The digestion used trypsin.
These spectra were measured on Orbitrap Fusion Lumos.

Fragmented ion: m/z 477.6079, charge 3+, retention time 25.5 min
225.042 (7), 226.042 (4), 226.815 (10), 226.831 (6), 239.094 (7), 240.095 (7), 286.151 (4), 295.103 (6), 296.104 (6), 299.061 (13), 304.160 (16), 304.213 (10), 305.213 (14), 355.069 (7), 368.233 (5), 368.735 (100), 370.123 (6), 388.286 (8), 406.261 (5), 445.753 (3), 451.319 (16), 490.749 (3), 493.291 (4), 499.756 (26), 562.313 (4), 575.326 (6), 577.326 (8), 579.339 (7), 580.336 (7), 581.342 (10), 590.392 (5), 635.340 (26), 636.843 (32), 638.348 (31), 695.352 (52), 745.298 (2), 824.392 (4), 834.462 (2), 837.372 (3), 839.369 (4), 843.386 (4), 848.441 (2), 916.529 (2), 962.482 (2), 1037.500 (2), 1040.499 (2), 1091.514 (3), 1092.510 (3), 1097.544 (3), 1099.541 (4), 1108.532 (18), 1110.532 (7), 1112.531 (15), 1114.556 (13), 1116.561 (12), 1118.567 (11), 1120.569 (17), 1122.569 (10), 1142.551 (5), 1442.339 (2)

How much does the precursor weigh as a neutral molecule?
(m/z − 1.00728) × 3 = 1429.802 Da.

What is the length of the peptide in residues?
It contains 7 residues.

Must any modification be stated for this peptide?
Modified: yes (a TMTpro tag on the N-terminus and a TMTpro tag on K7).

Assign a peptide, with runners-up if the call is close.
[+304.2071]-STSDERK[+304.2071]
Conf.: very strong

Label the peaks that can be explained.
451.319,y1 +K[+304.2071]
304.213,y2++ +R
368.735,y3++ +E
493.291,b2 +[+304.2071]-ST
695.352,b4 +SD
824.392,b5 +E
490.749,b6++ +R
590.392,y2-NH3
834.462,y4-NH3
562.313,b3-H2O
962.482,b6-H2O
305.213,tag ion